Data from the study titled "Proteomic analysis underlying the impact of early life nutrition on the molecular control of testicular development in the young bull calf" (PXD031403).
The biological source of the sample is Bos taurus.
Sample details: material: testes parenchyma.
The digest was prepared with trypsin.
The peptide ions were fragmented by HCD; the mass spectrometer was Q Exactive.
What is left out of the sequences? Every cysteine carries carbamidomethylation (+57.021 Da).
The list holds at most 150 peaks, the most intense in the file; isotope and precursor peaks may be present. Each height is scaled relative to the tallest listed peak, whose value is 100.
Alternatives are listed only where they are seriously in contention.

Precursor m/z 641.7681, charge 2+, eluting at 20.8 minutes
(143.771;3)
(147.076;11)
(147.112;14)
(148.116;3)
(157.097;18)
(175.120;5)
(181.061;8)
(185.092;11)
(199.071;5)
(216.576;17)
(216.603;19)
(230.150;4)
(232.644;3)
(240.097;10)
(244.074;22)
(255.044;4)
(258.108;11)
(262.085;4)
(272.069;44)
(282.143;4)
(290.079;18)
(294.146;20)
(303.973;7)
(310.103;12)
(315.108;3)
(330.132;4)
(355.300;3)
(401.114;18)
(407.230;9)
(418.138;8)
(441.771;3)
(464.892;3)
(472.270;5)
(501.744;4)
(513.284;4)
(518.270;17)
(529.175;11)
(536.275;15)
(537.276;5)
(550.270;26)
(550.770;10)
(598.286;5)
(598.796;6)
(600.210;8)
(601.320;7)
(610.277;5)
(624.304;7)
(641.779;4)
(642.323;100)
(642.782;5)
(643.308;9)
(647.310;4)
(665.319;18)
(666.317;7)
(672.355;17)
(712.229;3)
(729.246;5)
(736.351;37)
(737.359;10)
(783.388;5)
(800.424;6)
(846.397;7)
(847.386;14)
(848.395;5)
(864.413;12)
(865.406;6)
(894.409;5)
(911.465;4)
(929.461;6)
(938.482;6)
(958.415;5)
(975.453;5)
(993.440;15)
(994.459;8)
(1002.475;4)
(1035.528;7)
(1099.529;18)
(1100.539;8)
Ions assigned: 147.112 is y1+ +K | 294.146 is y2+ +M[Oxidation] | 407.230 is y3+ +I | 536.275 is y4+ +E | 665.319 is y5+ +E | 736.351 is y6+ +A | 864.413 is y7+ +Q | 993.440 is y8+ +E | 290.079 is b2+ +EC | 230.150 is y2-CH4SO+ | 518.270 is y4-H2O+ | 601.320 is y5-CH4SO+ | 647.310 is y5-H2O+ | 672.355 is y6-CH4SO+ | 846.397 is y7-H2O+ | 847.386 is y7-NH3+ | 975.453 is y8-H2O+ | 272.069 is b2-H2O+ | 401.114 is b3-H2O+ | 529.175 is b4-H2O+ | 600.210 is b5-H2O+ | 729.246 is b6-H2O+ | 262.085 is a2+ | 240.097 is internal EQ-H2O | 258.108 is internal EQ | 418.138 is internal CEQ | 148.116 is y1+ M+1 | 537.276 is y4+ M+1 | 666.317 is y5+ M+1 | 737.359 is y6+ M+1 | 848.395 is y7-NH3+ M+1
Matches: {"ECEQAEEIM[Oxidation]K": 0.99}
Elemental formula: C50H83N13O22S2
Monoisotopic mass: 1281.5217 Da
Error: -0.0 ppm
Bonds covered: 8 of 9
Taxon: Bos taurus
Stretches of unproven order: E1-C2